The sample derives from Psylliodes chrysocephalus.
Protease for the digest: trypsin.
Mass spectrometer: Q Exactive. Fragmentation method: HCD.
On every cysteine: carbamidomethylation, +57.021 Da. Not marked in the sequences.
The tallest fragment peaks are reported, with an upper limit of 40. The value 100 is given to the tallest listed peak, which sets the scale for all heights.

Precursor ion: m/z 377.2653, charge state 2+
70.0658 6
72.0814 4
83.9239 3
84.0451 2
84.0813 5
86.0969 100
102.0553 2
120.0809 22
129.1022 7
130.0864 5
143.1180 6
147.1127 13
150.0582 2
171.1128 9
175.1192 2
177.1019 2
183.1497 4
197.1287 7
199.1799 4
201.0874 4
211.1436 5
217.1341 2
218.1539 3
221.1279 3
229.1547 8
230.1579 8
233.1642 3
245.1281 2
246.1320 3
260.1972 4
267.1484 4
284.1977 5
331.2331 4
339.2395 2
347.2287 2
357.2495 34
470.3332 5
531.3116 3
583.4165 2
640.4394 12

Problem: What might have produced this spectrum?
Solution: LGLIPLK 99%

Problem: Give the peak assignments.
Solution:
ion	m/z
L/I immonium	86.0969
y3	357.2495
y1	147.1127
y6	640.4394
b2	171.1128
y1-H2O	129.1022
a2	143.1180
P immonium	70.0658
K-NH3 immonium	84.0813
y1-NH3	130.0864
b3	284.1977
y4	470.3332
internal IP	211.1436
y2	260.1972
internal IP-CO	183.1497
y5	583.4165
y3-H2O	339.2395

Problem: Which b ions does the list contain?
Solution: b2 and b3.

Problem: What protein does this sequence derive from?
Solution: DNA-directed RNA polymerases I and III subunit RPAC1 (PSYICH_LOCUS8464, A0A9P0GAR3), residues 103 to 109.

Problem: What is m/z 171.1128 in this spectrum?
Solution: The peak at m/z 171.1128 comes from b2, that is, the first 2 residues (LG), charge 1+.